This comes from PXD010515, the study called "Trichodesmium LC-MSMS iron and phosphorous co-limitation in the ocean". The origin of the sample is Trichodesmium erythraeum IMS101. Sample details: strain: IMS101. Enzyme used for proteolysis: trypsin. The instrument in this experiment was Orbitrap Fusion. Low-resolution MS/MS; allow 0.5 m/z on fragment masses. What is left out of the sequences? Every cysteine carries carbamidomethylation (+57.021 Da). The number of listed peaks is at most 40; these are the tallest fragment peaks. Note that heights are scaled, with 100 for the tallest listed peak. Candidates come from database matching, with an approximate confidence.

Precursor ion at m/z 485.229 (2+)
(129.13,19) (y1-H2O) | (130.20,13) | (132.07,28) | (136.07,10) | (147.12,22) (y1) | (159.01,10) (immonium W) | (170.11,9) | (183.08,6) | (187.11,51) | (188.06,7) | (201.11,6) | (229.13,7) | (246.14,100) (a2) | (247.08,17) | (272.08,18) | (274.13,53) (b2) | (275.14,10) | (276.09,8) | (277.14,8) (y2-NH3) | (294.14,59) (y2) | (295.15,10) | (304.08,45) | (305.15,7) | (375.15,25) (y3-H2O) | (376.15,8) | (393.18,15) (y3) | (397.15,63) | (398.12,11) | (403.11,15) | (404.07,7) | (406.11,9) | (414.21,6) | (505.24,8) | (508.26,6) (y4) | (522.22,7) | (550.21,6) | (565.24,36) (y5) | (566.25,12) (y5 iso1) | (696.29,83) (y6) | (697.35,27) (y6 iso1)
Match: SWMGDVFK (confidence 0.99)
Chemical formula: C45H64N10O12S; Share of listed intensity explained: 55%; Backbone bonds with an ion: 6 of 7; Protein match: Chromosome segregation ATPase-like protein (Tery_1496, Q115P1); Position in protein: 902-909; Neutral mass: 968.443 Da; Order not fixed by the main ion series: S1-W2